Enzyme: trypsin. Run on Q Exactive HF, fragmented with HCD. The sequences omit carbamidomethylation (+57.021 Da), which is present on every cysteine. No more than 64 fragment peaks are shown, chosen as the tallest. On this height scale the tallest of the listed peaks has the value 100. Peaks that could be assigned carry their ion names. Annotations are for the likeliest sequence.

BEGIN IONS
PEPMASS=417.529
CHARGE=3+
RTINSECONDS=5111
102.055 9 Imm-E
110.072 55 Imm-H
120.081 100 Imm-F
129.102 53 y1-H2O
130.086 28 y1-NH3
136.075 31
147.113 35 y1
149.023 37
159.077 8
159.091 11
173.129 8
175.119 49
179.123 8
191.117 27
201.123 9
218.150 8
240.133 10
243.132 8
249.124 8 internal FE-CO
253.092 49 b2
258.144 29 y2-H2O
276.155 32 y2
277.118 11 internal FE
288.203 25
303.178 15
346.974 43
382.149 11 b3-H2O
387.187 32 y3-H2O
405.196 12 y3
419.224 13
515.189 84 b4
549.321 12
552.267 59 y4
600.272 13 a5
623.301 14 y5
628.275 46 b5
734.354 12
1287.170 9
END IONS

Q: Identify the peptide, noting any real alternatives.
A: HDFDLAFEEK (very high)

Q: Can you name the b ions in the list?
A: b2, b4 and b5.

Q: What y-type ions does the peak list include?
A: y1, y2, y3, y4 and y5.

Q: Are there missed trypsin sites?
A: Zero.

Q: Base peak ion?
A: m/z: 120.081 | Ion: Imm-F | Description: the immonium ion of phenylalanine